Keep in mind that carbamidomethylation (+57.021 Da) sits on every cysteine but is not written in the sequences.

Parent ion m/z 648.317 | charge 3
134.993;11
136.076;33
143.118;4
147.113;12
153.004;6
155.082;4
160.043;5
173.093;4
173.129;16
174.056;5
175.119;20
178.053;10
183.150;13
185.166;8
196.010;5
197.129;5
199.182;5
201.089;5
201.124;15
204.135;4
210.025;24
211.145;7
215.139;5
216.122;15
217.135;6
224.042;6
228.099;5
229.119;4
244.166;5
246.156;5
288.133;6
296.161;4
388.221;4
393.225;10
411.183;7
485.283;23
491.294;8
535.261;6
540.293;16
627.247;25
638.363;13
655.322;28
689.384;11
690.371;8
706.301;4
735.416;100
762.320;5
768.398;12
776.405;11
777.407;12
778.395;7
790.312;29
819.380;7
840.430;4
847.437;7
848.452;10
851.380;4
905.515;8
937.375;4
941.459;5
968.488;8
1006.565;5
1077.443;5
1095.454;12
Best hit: (carb)-SSHSNAYFTGLPFTSKR, probability 0.70
Precursor neutral mass: 1941.929 Da
Annotated peaks: 136.076 Imm-Y, 175.119 y1, 491.294 y4, 627.247 b6, 638.363 y5, 735.416 y6, 762.320 a7, 790.312 b7, 905.515 y8, 937.375 b8, 1006.565 y9, 1077.443 b10-H2O, 1095.454 b10

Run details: Species in the dataset: Chlamydomonas reinhardtii and Saccharomyces cerevisiae. Recorded for this sample: material: cell lysate; medium: full medium with 2% glucose; extract: GFP-Trap co-immunoprecipitation, on-bead tryptic digest. The peptides result from digestion with trypsin. Recorded on Q Exactive HF. The software merged each recognised isotope cluster into one peak at charge 1.